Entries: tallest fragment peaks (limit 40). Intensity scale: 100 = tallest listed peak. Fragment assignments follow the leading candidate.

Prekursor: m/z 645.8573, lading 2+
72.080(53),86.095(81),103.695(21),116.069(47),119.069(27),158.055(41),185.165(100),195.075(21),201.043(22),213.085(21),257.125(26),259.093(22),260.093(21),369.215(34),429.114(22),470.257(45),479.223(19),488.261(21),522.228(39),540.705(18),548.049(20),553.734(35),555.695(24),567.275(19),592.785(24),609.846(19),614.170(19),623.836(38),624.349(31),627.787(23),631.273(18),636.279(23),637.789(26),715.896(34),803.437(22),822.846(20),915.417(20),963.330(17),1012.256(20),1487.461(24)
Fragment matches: 72.080 (immonium V), 86.095 (immonium L/I), 185.165 (a2), 369.215 (b4-18), 470.257 (b5-18), 803.437 (y6)
Call: LVSSTTLK[Carbamyl]DQR
Confidence: long shot
Neutral mass: 1289.700 Da

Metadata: The sample is from Haloferax mediterranei ATCC 33500. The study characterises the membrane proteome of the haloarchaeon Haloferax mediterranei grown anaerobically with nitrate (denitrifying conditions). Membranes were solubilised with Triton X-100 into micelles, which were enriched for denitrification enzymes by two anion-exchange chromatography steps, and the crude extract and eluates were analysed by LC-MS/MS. The sample: strain: R-4 (ATCC 33500); material: membrane fraction (detergent micelles); genotype: wild type; treatment: anaerobic with 50 mM nitrate (denitrifying); time: 6 days anaerobic incubation; medium: 20% salt water with 0.5% yeast extract; extract: Triton X-100 solubilised membrane proteins; method: reversed-phase peptide LC, positive ESI QTOF, Auto MS/MS. Peptides were produced with trypsin as the protease. Fragmentation technique: CID.